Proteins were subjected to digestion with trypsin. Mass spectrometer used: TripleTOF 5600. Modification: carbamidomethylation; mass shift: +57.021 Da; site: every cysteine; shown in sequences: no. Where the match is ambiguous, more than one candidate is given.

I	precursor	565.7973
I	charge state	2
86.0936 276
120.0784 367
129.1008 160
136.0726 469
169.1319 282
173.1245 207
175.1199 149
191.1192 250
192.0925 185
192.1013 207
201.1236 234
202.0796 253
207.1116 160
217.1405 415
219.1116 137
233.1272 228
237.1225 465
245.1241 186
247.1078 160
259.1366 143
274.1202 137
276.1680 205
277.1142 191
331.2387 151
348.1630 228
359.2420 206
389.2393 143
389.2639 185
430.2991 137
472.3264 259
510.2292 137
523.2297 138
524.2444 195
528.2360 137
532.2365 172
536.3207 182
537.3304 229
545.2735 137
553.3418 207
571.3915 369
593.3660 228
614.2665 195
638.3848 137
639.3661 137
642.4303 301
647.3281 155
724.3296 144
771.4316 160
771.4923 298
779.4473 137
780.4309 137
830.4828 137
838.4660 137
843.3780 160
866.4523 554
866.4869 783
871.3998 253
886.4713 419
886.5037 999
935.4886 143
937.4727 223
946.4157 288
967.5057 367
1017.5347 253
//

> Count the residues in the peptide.
Residue count: 9.

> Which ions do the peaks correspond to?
[(331.2387, "y3 +ALK"), (430.2991, "y4 +V"), (593.3660, "y5 +Y"), (779.4473, "y6 +W"), (866.4869, "y7 +S"), (967.5057, "y8 +T"), (871.3998, "b7"), (129.1008, "y1-H2O"), (247.1078, "b2-H2O"), (237.1225, "a2"), (86.0936, "Imm-L/I")]

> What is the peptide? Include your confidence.
YTSWYVALK (confident, 99%)

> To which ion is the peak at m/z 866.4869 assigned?
Assignment for m/z 866.4869: y7, i.e. the last 7 residues (SWYVALK), charge 1+.